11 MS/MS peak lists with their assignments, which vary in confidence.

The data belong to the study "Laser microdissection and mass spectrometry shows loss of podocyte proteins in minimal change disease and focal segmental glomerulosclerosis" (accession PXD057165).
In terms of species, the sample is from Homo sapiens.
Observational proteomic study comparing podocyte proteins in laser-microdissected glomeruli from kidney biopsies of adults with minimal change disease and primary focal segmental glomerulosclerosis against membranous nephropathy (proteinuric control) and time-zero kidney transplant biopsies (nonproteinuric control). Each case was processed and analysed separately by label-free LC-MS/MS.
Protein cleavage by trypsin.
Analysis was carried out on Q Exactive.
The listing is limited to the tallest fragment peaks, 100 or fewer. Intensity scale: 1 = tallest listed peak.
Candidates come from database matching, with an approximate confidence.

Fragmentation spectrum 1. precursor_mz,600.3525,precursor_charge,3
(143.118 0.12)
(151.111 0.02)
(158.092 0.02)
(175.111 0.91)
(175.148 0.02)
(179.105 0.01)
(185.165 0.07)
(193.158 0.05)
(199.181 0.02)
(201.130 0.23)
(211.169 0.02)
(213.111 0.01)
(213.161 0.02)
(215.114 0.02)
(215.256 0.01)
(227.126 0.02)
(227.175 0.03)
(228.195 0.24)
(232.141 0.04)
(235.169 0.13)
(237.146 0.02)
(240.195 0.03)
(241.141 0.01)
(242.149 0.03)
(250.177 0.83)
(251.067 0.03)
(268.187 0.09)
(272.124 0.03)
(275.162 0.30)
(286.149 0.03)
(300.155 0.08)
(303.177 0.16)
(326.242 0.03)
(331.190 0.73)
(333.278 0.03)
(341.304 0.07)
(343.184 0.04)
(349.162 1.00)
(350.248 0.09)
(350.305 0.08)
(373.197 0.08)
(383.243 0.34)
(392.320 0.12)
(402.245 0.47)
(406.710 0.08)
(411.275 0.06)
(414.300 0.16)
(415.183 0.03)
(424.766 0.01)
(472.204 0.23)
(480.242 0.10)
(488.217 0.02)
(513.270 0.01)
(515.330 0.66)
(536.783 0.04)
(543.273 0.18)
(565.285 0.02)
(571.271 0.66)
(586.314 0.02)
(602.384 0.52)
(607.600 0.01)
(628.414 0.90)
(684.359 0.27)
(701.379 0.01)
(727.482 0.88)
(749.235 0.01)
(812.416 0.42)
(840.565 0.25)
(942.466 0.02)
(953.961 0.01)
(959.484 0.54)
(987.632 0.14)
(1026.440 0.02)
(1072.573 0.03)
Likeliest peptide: [Carbamidomethyl]-IEDGVLQFLVLLVAGR [0.70]
Fragment ions: 628.41 y6; 727.48 y7; 515.33 y5; 571.27 b5; 959.48 b8; 402.25 y4; 812.42 b7; 684.36 b6; 840.57 y8; 472.20 b4; 543.27 a5; 303.18 y3; 987.63 y9; 143.12 a1; 300.16 b2; 185.17 internal VL-CO; 232.14 y2; 272.12 internal DGV; 286.15 y3-NH3; 227.18 internal LL; 1072.57 b9; 415.18 b3; 242.15 internal LQ; 326.24 internal LVL; 213.16 internal VL; 199.18 internal LL-CO; 215.11 y2-NH3; 942.47 b8-NH3; 158.09 y1-NH3

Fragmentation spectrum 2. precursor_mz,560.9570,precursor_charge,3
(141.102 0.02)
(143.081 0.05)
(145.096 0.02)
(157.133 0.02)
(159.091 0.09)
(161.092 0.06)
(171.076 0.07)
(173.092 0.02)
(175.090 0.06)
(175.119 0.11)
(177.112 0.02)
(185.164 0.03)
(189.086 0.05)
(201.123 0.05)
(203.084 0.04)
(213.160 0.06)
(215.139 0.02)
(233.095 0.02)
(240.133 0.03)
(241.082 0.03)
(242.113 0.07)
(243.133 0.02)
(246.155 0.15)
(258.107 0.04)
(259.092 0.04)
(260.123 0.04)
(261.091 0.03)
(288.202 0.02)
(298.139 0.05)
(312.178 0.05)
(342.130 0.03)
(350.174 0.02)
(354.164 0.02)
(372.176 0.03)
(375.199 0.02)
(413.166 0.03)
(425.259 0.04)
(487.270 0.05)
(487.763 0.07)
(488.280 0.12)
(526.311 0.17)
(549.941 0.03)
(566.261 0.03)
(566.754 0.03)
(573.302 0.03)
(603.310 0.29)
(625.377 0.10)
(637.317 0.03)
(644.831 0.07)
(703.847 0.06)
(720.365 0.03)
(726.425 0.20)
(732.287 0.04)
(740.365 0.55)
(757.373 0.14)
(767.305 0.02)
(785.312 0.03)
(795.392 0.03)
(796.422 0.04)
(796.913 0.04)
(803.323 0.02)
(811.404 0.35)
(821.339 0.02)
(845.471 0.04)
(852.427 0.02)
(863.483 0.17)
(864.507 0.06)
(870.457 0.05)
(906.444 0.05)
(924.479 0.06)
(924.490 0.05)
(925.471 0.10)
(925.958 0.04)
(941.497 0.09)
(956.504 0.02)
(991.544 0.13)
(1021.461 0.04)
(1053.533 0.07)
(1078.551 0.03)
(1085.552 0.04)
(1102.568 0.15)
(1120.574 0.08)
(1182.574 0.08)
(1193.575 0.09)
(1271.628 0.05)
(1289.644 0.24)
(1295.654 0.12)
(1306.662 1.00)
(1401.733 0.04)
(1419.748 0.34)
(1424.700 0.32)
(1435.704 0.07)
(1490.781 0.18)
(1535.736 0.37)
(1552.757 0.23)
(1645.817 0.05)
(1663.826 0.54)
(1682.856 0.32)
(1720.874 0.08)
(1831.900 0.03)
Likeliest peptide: KQELELVVSELEAR + a potassium ion in place of a proton (+37.956 Da) (site open) [0.90]
Fragment ions: 1306.66 b11; 1535.74 y13-NH3; 1424.70 y12; 1289.64 b11-NH3; 1552.76 y13; 246.16 y2; 1295.65 y11; 488.28 y4; 175.12 y1; 1193.58 b10; 1182.57 y10; 1435.70 b12; 1053.53 y9; 644.83 b11-H2O++; 703.85 y12-H2O++; 240.13 b2-NH3; 372.18 internal ELE; 354.16 internal ELE-H2O; 375.20 y3

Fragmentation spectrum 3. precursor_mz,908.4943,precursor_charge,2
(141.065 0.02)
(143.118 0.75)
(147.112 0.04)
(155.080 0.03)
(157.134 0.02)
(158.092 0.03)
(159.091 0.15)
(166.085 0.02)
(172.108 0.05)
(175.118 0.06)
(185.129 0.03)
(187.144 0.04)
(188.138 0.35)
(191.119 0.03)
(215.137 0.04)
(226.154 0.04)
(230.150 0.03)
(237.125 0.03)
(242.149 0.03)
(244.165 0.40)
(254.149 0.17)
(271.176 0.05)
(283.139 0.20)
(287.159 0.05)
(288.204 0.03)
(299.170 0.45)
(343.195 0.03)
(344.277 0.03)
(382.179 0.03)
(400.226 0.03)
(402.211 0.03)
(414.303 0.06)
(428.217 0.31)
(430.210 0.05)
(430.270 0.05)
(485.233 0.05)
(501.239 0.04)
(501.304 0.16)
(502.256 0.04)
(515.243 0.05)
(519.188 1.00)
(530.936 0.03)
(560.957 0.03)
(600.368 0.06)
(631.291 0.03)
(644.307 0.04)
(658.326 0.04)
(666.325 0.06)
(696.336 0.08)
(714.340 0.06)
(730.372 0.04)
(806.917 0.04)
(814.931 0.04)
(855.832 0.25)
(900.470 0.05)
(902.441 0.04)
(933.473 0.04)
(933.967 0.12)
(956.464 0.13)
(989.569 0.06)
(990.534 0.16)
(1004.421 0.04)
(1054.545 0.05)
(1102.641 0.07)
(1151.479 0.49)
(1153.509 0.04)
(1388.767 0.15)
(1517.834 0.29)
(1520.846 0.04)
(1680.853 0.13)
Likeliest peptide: [Carbamidomethyl]-LQEGQTLEFLVASVPK [0.75]
Fragment ions: 143.12 a1; 299.17 b2; 244.17 y2; 428.22 b3; 1517.83 y14; 501.30 y5; 1388.77 y13; 956.46 b8; 696.34 b6-H2O; 1102.64 y10; 989.57 y9; 714.34 b6; 600.37 y6; 485.23 b4; 430.27 y4; 271.18 a2; 814.93 y15-NH3++; 187.14 internal TL-CO; 147.11 y1; 215.14 internal TL; 226.15 y2-H2O; 400.23 a3; 343.20 internal QTL

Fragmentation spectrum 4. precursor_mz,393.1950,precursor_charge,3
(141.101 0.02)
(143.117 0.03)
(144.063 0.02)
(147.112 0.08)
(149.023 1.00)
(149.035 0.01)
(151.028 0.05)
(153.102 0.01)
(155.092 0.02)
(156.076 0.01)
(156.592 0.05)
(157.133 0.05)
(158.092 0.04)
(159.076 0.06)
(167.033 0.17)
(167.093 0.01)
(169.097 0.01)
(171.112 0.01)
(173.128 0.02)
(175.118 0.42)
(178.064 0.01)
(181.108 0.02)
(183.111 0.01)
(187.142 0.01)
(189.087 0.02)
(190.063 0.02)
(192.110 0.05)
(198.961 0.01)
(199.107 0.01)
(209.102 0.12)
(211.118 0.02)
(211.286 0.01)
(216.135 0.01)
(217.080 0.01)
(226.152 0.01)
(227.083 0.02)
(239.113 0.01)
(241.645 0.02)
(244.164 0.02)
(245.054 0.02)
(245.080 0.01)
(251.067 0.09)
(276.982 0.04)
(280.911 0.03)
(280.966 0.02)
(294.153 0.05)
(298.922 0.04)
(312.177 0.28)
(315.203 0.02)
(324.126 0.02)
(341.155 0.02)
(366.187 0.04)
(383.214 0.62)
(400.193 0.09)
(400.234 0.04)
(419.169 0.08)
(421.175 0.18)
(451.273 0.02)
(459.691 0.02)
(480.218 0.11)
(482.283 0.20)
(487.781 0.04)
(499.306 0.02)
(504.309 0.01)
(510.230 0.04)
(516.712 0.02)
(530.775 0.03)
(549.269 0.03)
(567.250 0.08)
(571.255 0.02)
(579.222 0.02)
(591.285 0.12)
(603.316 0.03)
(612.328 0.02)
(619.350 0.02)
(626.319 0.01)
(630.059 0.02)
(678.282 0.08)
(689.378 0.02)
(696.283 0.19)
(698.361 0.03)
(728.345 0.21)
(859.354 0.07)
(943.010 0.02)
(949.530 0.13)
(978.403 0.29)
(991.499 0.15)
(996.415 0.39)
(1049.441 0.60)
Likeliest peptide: DAHK[Formyl]SEVAHR [0.85]
PTMs: formylation on K4 | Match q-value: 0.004
Fragment ions: 383.21 y3; 175.12 y1; 312.18 y2; 482.28 y4; 991.50 y8; 480.22 b4; 678.28 b6-H2O; 567.25 b5; 159.08 a2; 192.11 y3++; 156.59 y2++; 510.23 internal HK[Formyl]SE; 366.19 y3-NH3; 158.09 y1-NH3; 698.36 y6; 241.65 y4++; 324.13 b3

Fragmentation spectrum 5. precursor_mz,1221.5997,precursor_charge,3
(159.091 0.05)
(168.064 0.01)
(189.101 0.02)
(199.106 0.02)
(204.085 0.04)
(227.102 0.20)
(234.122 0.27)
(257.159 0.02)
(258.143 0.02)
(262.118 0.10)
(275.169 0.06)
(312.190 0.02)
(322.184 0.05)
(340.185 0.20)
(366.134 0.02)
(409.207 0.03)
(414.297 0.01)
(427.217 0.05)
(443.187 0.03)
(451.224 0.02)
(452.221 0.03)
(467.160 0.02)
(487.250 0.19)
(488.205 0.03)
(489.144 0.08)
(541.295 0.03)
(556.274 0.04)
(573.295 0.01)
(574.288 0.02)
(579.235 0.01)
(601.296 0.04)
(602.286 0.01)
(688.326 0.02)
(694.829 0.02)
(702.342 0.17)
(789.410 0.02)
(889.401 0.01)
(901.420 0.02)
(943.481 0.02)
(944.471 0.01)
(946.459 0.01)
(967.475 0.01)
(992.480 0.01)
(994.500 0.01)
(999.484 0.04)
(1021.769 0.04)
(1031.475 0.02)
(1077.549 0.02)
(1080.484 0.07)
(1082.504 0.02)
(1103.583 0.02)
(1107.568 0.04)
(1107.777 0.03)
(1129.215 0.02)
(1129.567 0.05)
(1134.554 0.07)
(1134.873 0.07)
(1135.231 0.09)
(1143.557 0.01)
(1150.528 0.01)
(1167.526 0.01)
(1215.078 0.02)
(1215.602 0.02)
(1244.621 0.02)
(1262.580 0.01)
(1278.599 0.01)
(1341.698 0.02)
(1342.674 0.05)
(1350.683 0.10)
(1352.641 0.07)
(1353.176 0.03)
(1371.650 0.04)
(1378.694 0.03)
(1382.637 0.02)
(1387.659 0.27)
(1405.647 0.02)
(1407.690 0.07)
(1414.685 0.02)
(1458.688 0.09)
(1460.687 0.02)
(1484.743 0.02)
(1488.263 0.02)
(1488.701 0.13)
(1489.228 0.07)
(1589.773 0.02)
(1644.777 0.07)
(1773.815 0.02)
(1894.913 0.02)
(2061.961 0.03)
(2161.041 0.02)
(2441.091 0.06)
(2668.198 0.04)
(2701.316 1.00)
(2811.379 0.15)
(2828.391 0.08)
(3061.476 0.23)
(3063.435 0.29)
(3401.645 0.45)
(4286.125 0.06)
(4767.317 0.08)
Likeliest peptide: [Carbamidomethyl]-GFPEISFQPSSAVVVTWESVAPYQGPSRDPDQK [0.35]
Fragment ions: 3401.65 y31; 1387.66 y12; 234.12 a2; 3061.48 b28; 340.19 internal PEI; 487.25 y4; 702.34 internal PEISFQ; 2811.38 y26-NH3; 1350.68 y25++; 262.12 b2; 1458.69 y13; 2828.39 y26; 1644.78 y15; 1134.55 y31+++; 275.17 y2; 159.09 imm(W); 427.22 internal PEIS; 999.48 y9; 601.30 b5; 541.30 internal PSSAVV; 488.21 b4; 258.14 y2-NH3; 257.16 y2-H2O; 1215.60 precursor-H2O+++; 574.29 internal PEISF; 1215.08 y22++; 688.33 b6; 1414.69 y26++; 1773.82 y16; 602.29 y5; 573.30 a5

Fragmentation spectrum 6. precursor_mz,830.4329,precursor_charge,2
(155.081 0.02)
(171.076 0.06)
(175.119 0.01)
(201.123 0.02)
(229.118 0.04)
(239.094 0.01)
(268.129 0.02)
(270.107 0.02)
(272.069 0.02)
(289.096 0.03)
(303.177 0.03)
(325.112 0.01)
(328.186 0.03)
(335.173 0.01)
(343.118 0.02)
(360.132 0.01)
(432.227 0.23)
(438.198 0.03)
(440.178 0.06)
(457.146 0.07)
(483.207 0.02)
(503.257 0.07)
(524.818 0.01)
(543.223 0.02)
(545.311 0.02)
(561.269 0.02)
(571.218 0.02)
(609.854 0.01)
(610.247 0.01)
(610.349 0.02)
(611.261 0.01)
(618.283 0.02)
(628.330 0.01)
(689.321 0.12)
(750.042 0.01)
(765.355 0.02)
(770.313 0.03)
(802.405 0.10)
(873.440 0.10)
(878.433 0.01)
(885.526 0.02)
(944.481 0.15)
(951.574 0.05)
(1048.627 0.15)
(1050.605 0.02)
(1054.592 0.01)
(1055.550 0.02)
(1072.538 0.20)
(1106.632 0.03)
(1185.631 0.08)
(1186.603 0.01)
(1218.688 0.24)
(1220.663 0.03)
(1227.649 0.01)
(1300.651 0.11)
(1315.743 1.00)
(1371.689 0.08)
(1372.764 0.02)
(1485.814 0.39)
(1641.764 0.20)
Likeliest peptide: QRASLETAIADAEQR with an M+1 precursor [0.90]
PTMs: none | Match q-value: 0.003
Fragment ions: 689.32 y6; 802.41 y7; 873.44 y8; 503.26 y4; 303.18 y2; 618.28 y5; 175.12 y1

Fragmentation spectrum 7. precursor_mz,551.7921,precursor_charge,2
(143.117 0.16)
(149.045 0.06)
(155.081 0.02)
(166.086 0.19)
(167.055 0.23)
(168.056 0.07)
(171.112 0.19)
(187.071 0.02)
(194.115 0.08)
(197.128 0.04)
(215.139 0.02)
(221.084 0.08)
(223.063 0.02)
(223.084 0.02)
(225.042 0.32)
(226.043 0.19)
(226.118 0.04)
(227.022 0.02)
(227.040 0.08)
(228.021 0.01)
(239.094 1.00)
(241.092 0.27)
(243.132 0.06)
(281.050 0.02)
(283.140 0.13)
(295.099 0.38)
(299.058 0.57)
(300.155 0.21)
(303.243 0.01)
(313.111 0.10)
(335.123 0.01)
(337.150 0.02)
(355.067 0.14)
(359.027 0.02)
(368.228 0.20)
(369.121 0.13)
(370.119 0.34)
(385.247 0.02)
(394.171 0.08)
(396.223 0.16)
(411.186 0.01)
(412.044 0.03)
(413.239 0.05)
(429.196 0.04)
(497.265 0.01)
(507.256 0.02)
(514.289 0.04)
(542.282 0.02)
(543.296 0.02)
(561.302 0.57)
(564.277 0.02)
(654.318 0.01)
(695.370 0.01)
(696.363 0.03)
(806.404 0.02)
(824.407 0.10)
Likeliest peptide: GLELEPGAGLF [0.99]
PTMs: none | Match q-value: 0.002 | Peptide ends: one end was not made by the enzyme
Fragment ions: 561.30 y6; 300.16 b3; 171.11 b2; 166.09 y1; 143.12 a2; 396.22 internal PGAGL; 283.14 internal PGAG; 824.41 b9; 413.24 b4; 226.12 internal PGA; 514.29 a5; 385.25 a4; 542.28 b5; 806.40 b9-H2O

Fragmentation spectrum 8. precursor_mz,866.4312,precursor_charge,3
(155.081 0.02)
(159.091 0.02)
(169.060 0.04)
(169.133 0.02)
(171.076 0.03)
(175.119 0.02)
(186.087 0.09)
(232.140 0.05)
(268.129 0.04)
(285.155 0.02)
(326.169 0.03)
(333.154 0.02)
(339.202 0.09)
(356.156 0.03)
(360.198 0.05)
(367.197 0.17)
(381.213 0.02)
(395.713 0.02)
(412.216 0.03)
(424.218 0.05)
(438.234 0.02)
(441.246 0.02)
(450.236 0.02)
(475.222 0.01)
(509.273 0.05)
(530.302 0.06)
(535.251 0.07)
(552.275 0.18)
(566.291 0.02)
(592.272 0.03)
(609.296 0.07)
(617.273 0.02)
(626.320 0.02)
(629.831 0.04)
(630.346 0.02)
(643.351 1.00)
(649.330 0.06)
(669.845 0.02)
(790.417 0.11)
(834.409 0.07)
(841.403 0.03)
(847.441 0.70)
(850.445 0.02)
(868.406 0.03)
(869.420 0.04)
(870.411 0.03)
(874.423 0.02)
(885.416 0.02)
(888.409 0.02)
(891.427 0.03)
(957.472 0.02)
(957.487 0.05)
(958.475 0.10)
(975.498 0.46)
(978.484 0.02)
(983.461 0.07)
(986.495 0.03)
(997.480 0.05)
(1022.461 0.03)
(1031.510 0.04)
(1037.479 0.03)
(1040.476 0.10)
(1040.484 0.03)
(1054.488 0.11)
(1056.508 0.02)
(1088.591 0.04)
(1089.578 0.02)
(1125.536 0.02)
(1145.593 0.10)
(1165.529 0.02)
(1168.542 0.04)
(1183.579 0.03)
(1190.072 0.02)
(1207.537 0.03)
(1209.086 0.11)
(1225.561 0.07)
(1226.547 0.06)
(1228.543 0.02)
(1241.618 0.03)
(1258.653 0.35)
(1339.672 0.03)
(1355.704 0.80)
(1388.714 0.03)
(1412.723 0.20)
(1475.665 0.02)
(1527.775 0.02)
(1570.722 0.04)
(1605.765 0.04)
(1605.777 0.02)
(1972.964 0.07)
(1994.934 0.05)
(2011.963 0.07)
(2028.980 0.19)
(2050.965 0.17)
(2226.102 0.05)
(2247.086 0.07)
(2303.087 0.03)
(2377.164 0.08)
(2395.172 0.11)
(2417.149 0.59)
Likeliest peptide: unknown

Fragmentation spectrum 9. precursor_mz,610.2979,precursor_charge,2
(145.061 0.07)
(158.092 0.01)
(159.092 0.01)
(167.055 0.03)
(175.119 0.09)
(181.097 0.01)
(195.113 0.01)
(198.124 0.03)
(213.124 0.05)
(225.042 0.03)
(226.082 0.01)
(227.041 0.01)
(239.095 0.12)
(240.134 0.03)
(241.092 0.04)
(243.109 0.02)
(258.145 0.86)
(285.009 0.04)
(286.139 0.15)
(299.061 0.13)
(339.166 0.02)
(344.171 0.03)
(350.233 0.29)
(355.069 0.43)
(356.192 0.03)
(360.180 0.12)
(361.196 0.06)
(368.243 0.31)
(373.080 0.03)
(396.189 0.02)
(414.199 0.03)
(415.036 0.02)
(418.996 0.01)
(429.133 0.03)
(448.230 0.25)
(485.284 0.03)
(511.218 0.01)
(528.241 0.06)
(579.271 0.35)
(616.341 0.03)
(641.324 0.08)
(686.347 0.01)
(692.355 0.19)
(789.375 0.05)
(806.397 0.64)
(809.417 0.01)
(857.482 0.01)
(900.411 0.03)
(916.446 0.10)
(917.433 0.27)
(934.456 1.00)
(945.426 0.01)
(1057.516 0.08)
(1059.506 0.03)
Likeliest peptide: [Carbamidomethyl]-DLQNLMSWR [0.55]; else D[Carbamidomethyl]LQNLMSWR [0.10]
Fragment ions under the best match: 934.46 y7; 258.15 a2; 806.40 y6; 579.27 y4; 917.43 y7-NH3; 448.23 y3; 692.36 y5; 286.14 b2; 916.45 y7-H2O; 175.12 y1; 641.32 b5; 145.06 a1; 361.20 y2; 528.24 b4; 789.38 y6-NH3; 356.19 internal LQN; 344.17 y2-NH3; 414.20 b3; 243.11 internal QN; 396.19 b3-H2O; 511.22 b4-NH3; 159.09 imm(W); 158.09 y1-NH3

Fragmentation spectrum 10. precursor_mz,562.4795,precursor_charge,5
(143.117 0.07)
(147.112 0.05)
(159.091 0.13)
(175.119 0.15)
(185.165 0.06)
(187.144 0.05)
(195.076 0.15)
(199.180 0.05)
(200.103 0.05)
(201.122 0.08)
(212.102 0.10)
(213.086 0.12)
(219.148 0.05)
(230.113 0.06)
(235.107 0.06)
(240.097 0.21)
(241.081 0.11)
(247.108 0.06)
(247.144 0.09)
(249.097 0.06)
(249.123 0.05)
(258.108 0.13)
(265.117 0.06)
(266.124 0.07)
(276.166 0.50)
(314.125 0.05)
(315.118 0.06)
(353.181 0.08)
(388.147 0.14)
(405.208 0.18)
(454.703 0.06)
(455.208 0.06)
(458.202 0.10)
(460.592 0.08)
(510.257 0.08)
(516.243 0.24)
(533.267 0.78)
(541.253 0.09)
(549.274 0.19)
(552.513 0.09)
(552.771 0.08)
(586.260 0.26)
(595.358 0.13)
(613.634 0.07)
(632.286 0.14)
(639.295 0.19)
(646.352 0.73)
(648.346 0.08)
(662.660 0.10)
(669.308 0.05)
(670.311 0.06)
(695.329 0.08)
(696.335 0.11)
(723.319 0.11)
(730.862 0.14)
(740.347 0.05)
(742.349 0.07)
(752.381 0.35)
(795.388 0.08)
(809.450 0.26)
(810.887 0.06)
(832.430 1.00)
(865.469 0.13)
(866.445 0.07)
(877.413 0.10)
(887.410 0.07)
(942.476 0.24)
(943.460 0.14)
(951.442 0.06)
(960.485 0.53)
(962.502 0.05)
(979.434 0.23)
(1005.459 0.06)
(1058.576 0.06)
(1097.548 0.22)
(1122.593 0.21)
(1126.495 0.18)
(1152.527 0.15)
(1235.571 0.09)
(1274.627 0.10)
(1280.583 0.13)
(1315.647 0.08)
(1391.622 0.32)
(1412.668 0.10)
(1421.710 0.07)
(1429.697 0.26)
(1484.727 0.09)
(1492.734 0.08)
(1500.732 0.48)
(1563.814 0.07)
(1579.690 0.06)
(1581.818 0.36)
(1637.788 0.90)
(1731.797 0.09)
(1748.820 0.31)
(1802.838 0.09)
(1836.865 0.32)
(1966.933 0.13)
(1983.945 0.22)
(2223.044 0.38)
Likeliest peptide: not identified

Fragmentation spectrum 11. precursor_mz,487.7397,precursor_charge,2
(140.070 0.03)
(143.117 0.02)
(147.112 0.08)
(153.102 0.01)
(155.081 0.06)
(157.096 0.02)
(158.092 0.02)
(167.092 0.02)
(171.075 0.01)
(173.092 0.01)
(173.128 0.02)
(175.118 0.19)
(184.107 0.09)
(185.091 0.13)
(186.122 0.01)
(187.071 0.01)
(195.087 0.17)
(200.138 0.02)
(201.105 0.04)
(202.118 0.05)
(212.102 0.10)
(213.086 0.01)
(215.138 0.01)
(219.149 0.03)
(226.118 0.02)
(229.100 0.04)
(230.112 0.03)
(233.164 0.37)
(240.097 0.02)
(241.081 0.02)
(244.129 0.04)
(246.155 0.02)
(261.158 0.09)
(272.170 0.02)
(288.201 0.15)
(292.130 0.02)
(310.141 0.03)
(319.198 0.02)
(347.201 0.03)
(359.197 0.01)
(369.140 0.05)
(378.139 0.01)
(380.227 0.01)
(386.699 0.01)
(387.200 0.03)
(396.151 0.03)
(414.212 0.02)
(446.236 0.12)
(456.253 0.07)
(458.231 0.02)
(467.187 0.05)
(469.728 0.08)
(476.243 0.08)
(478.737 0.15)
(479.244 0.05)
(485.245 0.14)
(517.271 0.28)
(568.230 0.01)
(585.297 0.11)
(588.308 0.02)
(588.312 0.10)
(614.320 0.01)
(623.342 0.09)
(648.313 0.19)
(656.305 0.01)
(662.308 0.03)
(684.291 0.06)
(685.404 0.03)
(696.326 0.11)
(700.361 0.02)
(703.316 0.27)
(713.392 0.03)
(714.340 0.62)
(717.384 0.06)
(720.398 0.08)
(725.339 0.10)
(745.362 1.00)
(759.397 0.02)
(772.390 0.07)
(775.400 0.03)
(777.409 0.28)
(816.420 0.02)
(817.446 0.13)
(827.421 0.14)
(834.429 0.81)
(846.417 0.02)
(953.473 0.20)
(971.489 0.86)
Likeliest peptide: QTPMASSPR [0.99]
PTMs: none | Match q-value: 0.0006
Fragment ions: 745.36 y7; 517.27 y5; 703.32 b7; 175.12 y1; 648.31 y6; 478.74 precursor-H2O++; 446.24 y4; 212.10 b2-H2O; 202.12 a2; 230.11 b2; 310.14 b3-NH3; 158.09 y1-NH3; 846.42 y8; 272.17 y2; 213.09 b2-NH3; 359.20 y3